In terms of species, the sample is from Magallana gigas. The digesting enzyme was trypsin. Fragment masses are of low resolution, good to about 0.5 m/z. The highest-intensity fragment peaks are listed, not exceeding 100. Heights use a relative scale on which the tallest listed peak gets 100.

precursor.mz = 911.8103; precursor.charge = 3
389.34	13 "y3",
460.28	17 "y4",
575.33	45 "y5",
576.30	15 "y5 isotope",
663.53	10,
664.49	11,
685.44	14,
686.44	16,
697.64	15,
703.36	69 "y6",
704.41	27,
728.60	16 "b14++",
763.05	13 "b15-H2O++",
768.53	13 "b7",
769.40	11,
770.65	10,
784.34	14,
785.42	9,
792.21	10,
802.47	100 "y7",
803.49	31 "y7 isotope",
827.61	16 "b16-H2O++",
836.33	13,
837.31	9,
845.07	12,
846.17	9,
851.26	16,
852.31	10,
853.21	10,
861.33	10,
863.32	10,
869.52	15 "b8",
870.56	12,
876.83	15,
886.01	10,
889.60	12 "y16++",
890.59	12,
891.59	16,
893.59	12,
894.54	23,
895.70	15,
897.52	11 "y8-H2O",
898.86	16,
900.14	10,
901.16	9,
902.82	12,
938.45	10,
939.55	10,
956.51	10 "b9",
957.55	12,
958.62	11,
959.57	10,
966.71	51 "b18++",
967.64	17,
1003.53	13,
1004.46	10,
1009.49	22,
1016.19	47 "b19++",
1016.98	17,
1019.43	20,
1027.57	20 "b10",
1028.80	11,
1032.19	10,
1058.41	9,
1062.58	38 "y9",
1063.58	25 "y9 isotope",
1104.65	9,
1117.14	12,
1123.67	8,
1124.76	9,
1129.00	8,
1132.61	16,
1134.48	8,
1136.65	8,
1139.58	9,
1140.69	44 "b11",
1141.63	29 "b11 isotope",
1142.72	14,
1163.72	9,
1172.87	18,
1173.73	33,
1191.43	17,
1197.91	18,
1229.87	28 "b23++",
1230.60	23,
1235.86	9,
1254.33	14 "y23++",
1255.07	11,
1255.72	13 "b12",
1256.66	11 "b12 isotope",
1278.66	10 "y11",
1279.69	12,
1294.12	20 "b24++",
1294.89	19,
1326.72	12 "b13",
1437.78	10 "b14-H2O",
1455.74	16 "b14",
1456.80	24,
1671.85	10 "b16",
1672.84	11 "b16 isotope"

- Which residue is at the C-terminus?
  Lysine, written K.

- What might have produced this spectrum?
  ILLLDEATSALDAESEFLVQDALEK
Match probability: 99%